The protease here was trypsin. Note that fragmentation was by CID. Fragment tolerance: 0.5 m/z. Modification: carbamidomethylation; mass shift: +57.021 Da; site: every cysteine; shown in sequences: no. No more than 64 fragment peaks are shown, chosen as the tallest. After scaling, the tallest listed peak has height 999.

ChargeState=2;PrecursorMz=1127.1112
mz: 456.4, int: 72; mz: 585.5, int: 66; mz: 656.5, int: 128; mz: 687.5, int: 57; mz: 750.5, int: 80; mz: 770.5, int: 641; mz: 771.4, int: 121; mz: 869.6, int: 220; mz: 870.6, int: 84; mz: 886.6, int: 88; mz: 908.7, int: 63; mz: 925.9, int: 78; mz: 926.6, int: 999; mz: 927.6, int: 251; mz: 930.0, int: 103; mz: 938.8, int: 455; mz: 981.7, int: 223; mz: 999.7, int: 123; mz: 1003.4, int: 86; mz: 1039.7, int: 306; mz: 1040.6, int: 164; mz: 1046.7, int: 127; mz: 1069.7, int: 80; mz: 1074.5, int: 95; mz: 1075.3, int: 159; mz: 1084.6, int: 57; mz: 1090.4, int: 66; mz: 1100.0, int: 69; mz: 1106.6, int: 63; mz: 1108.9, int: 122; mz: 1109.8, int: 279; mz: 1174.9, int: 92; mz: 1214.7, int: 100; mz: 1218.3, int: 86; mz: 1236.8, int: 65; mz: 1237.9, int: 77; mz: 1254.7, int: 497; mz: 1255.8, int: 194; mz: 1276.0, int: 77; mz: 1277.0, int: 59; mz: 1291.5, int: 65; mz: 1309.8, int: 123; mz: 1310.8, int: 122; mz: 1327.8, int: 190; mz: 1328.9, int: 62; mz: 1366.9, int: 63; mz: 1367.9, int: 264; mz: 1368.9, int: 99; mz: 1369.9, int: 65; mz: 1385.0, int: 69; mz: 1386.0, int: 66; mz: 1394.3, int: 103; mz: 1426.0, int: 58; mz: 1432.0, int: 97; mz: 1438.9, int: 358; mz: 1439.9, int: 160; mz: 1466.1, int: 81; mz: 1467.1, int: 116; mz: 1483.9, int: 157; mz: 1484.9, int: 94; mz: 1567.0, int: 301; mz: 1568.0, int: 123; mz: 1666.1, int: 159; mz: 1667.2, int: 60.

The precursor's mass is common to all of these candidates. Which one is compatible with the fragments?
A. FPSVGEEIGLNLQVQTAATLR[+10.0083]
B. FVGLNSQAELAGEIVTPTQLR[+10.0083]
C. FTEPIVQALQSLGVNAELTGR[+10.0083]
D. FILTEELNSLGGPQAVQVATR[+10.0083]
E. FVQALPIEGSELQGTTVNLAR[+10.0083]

Selected: C, FTEPIVQALQSLGVNAELTGR[+10.0083]. b and y ions matched: 4 for A, 0 for B, 21 for C, 1 for D and 2 for E.

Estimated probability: 99%
Labelled peaks: 456.4 (y4) | 585.5 (y5) | 656.5 (y6) | 687.5 (b6) | 770.5 (y7) | 771.4 (y7 iso1) | 869.6 (y8 or b8-NH3) | 886.6 (b8) | 908.7 (y9-H2O) | 926.6 (y9) | 927.6 (y9 iso1) | 938.8 (y18^2) | 981.7 (b9-H2O) | 999.7 (b9) | 1003.4 (y19^2) | 1039.7 (y10) | 1040.6 (y10 iso1) | 1109.8 (b10-H2O or y11-NH3) | 1214.7 (b11) | 1236.8 (y12-H2O) | 1237.9 (y12-NH3) | 1254.7 (y12) | 1255.8 (y12 iso1) | 1309.8 (b12-H2O) | 1327.8 (b12) | 1328.9 (b12 iso1) | 1366.9 (b13-H2O) | 1367.9 (y13) | 1368.9 (y13 iso1) | 1385.0 (b13) | 1386.0 (b13 iso1) | 1438.9 (y14) | 1439.9 (y14 iso1) | 1483.9 (b14) | 1484.9 (b14 iso1) | 1567.0 (y15) | 1568.0 (y15 iso1) | 1666.1 (y16) | 1667.2 (y16 iso1)